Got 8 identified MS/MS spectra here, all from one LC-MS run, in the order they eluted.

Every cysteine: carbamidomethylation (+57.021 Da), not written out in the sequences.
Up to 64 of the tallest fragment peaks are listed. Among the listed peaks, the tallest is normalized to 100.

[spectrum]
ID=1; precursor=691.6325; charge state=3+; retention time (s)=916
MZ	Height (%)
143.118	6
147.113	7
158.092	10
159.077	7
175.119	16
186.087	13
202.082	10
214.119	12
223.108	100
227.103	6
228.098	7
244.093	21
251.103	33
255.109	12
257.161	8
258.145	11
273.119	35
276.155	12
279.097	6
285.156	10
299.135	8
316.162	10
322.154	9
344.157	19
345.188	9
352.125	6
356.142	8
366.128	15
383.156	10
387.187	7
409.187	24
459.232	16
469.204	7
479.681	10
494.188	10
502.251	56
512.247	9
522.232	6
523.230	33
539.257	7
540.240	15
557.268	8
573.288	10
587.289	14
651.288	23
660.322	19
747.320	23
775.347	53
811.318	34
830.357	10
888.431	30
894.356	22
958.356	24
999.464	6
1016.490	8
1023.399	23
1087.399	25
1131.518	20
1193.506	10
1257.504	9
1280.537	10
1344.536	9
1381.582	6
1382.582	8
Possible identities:
- ASNAGGVATSGLEM[Oxidation]CQNSM[Oxidation]R (0.99)
Chemical formula: C78H133N27O33S3
Marked peaks: y1 175.12; y2 322.15; y3 409.19; y4 523.23; y5 651.29; y6 811.32; y7 958.36; y7(2+) 479.68; y8 1087.40; y10 1257.50; y11 1344.54; b2 159.08; b3 273.12; b4 344.16; b7 557.27; y1-NH3 158.09; y3-CH4SO 345.19; y4-CH4SO 459.23; y5-CH4SO 587.29; y6-CH4SO 747.32; y7-CH4SO 894.36; y8-CH4SO 1023.40; y10-CH4SO 1193.51; y11-CH4SO 1280.54; y12-CH4SO 1381.58; b3-H2O 255.11; b7-H2O 539.26; b7-NH3 540.24; a4 316.16; AGG internal 186.09; GGV internal 214.12; SGL internal 258.15; AGGV internal 285.16; SGLE internal 387.19; y12-CH4SO+i 1382.58
Likely co-fragmented peptide: SYDQIDSAPEEK [z=2] - y1 147.11; b2 251.10; y2 276.16; b3 366.13; b4 494.19; y4 502.25; y5 573.29; y6 660.32; y7 775.35; y8 888.43; y9 1016.49; y10 1131.52

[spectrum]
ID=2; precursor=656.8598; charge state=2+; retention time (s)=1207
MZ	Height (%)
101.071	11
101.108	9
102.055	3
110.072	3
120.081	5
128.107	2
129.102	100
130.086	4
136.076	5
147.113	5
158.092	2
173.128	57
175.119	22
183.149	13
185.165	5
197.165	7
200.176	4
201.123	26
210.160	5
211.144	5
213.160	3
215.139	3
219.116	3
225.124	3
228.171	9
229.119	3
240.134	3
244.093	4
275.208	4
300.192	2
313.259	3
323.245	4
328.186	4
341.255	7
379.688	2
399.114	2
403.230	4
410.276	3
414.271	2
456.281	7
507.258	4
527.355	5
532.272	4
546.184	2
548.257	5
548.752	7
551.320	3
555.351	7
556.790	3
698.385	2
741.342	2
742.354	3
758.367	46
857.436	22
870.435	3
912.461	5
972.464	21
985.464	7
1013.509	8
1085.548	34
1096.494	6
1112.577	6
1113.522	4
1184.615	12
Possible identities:
- KVIDVPEEIDR (0.99)
Chemical formula: C57H97N15O20
Marked peaks: y1 175.12; y3 403.23; y4 532.27; y6 758.37; y6(2+) 379.69; y7 857.44; y8 972.46; y9 1085.55; y10 1184.62; b2 228.17; b3 341.26; b4 456.28; b5 555.35; y1-NH3 158.09; y6-NH3 741.34; b2-H2O 210.16; b2-NH3 211.14; b3-H2O 323.25; a1 101.11; a2 200.18; a3 313.26; a5 527.36; VID internal 328.19; imm. E 102.06

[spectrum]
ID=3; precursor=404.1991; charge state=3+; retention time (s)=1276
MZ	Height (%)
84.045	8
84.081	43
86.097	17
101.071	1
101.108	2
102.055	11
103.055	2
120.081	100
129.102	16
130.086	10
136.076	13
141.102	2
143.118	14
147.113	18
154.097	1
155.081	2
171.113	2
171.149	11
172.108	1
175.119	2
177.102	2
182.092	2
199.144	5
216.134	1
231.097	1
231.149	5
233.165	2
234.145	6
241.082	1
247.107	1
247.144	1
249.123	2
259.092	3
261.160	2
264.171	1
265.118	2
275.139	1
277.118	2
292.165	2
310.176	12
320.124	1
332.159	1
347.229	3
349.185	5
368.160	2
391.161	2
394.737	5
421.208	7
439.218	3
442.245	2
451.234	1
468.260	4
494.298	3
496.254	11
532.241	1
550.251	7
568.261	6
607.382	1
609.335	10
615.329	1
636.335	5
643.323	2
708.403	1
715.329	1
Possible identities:
- KYGFFEEYK (0.99)
Chemical formula: C60H79N11O16
Marked peaks: y1 147.11; y2 310.18; y3 439.22; y4 568.26; y5 715.33; b2 292.17; b3 349.19; b4 496.25; b5 643.32; y1-H2O 129.10; y1-NH3 130.09; y3-H2O 421.21; y4-H2O 550.25; b2-NH3 275.14; b3-NH3 332.16; a1 101.11; a2 264.17; a4 468.26; a5 615.33; EE-CO internal 231.10; EE-H2O internal 241.08; FE-CO internal 249.12; EE internal 259.09; FE internal 277.12; YGF internal 368.16; imm. E-H2O 84.05; imm. K-NH3 84.08; imm. E 102.06; imm. F 120.08; imm. Y 136.08

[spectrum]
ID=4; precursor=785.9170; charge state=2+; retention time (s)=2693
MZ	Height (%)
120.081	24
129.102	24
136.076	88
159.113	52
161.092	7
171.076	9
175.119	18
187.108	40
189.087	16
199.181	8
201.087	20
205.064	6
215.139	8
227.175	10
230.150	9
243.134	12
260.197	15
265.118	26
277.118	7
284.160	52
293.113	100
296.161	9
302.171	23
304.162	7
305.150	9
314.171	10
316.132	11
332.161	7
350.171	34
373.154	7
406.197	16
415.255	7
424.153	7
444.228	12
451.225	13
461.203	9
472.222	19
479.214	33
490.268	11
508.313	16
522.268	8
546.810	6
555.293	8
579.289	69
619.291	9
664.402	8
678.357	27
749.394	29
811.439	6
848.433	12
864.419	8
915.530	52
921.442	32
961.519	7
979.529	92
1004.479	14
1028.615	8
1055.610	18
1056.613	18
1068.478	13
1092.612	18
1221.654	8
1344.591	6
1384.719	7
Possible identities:
- SVYELPAM[Oxidation]GVFTKL (0.99)
Chemical formula: C73H115N15O21S
Marked peaks: y2 260.20; y4 508.31; y6 664.40; y7 811.44; y9 979.53; y9(2+) 490.27; y10 1092.61; y10(2+) 546.81; y11 1221.65; y12 1384.72; b2 187.11; b3 350.17; b4 479.21; y9-CH4SO 915.53; y9-H2O 961.52; y10-CH4SO 1028.62; b3-H2O 332.16; b4-H2O 461.20; a2 159.11; PAM[Oxidation] internal 316.13; PAM[Oxidation]G internal 373.15; YEL internal 406.20; PAM[Oxidation]GV internal 472.22; PAM[Oxidation]GVF internal 619.29; imm. F 120.08; imm. Y 136.08

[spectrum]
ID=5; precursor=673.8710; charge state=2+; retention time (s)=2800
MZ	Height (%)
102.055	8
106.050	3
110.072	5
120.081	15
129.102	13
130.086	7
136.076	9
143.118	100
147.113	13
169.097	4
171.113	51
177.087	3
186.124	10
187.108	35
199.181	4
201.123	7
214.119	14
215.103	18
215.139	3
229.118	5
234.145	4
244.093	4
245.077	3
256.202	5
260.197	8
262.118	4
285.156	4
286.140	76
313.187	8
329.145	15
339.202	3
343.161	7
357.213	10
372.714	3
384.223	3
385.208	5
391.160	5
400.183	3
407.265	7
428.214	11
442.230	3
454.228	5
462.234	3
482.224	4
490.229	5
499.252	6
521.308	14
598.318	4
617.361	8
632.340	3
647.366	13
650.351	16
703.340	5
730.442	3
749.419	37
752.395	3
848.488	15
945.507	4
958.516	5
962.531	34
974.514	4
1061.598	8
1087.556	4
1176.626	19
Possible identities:
- AVDVNVVENFLK (0.99)
Chemical formula: C61H99N15O19
Marked peaks: y1 147.11; y2 260.20; y3 407.27; y4 521.31; y5 650.35; y6 749.42; y7 848.49; y8 962.53; y9 1061.60; y10 1176.63; b2 171.11; b3 286.14; b4 385.21; b5 499.25; b6 598.32; y1-H2O 129.10; y1-NH3 130.09; y5-H2O 632.34; y8-NH3 945.51; b5-NH3 482.22; a2 143.12; a4 357.21; VN-CO internal 186.12; VD-CO internal 187.11; VE-CO internal 201.12; VN internal 214.12; VD internal 215.10; VE internal 229.12; EN internal 244.09; NF internal 262.12; VNV internal 313.19; DVN internal 329.15; VEN internal 343.16; ENF internal 391.16; VDVN internal 428.21; NVVE internal 442.23; VENF internal 490.23; imm. E 102.06; imm. F 120.08

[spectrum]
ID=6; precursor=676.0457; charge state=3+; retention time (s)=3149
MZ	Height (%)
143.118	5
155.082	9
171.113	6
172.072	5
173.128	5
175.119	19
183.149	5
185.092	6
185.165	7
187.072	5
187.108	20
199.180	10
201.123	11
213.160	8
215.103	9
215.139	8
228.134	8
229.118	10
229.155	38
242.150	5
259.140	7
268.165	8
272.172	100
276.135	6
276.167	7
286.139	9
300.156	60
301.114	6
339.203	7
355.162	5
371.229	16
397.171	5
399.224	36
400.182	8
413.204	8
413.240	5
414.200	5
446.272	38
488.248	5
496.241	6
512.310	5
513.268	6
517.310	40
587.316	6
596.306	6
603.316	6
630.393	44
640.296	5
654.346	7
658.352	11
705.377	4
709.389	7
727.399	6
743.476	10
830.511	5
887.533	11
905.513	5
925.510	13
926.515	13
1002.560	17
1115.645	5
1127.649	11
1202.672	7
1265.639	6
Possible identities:
- INGEVITPSLDGSILAGITR (0.99)
Chemical formula: C88H152N24O30
Marked peaks: y1 175.12; y2 276.17; y4 446.27; y5 517.31; y6 630.39; y7 743.48; y8 830.51; y9 887.53; y10 1002.56; y11 1115.65; y12 1202.67; b2 228.13; b4 414.20; b5 513.27; b7 727.40; y2-NH3 259.14; b4-NH3 397.17; b5-NH3 496.24; b7-H2O 709.39; b13-H2O 1265.64; LAG internal 242.15; GEV internal 286.14; NGE internal 301.11; GSIL internal 371.23; GEVI internal 399.22; NGEV internal 400.18; PSLD internal 413.20

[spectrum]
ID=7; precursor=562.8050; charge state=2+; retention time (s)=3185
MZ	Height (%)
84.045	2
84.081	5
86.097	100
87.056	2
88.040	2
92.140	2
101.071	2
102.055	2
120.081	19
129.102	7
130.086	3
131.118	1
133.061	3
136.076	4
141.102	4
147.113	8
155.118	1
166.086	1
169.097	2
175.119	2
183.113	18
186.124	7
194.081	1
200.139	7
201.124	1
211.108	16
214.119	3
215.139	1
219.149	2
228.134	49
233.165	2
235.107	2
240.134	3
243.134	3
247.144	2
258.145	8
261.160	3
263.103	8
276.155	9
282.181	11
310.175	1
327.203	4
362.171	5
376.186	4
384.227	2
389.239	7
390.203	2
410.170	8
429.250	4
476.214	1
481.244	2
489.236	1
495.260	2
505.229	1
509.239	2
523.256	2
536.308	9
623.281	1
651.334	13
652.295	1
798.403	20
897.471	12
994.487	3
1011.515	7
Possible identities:
- LNVFDFLEK (0.99)
Chemical formula: C54H81N11O15
Marked peaks: y1 147.11; y2 276.16; y3 389.24; y4 536.31; y5 651.33; y6 798.40; y7 897.47; y8 1011.52; b2 228.13; b3 327.20; y1-H2O 129.10; y1-NH3 130.09; y2-H2O 258.15; y8-NH3 994.49; b2-NH3 211.11; b3-NH3 310.18; a2 200.14; NV-CO internal 186.12; NV internal 214.12; LE-CO internal 215.14; VF-CO internal 219.15; FL-CO internal 233.17; FD-CO internal 235.11; LE internal 243.13; VF internal 247.14; FL internal 261.16; FD internal 263.10; VFD internal 362.17; DFL internal 376.19; FLE internal 390.20; FDF internal 410.17; NVFD internal 476.21; DFLE internal 505.23; VFDF internal 509.24; FDFL internal 523.26; imm. E-H2O 84.05; imm. K-NH3 84.08; imm. L/I 86.10; imm. N 87.06; imm. D 88.04; imm. E 102.06; imm. F 120.08

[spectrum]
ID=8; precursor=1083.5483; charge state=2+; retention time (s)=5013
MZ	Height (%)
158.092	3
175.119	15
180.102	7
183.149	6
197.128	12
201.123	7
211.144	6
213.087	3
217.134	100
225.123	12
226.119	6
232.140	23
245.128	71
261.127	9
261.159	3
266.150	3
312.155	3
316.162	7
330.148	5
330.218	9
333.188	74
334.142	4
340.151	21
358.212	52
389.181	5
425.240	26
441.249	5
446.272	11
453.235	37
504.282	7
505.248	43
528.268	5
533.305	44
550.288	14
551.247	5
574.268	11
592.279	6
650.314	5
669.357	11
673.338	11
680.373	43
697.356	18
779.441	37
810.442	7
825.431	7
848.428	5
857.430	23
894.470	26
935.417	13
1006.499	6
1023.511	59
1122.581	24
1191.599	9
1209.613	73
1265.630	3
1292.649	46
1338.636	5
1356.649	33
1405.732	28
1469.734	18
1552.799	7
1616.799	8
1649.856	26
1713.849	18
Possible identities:
- [Gln->pyro-Glu]-QIDLPFLM[Oxidation]SVEDVFSITGR (0.99)
Chemical formula: C98H152N22O31S
Marked peaks: y1 175.12; y2 232.14; y3 333.19; y4 446.27; y5 533.31; y6 680.37; y7 779.44; y8 894.47; y9 1023.51; y10 1122.58; y11 1209.61; y12 1356.65; y13 1469.73; y14 1616.80; y15 1713.85; y15(2+) 857.43; b2 225.12; b3 340.15; b4 453.24; b5 550.29; b6 697.36; b7 810.44; y1-NH3 158.09; y3-NH3 316.16; y11-H2O 1191.60; y12-CH4SO 1292.65; y12-H2O 1338.64; y13-CH4SO 1405.73; y14-CH4SO 1552.80; y15-CH4SO 1649.86; y15-CH4SO(2+) 825.43; y15-H2O(2+) 848.43; a2 197.13; a3 312.16; a4 425.24; a6 669.36; LP-CO internal 183.15; SI internal 201.12; LP internal 211.14; PF-CO internal 217.13; PF internal 245.13; LM[Oxidation] internal 261.13; FL internal 261.16; M[Oxidation]SV internal 334.14; LPF internal 358.21; PFLM[Oxidation] internal 505.25; PFLM[Oxidation]S internal 592.28

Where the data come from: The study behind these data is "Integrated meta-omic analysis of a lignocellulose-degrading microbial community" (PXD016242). Sample details: organism: SEM1b microbial consortium (Ruminiclostridium thermocellum, Coprothermobacter proteolyticus, Methanothermobacter thermautotrophicus and others); material: cells from culture; medium: spruce cellulose medium; time: 38 h. The digesting enzyme was trypsin. Spectra were recorded on Q Exactive using HCD fragmentation.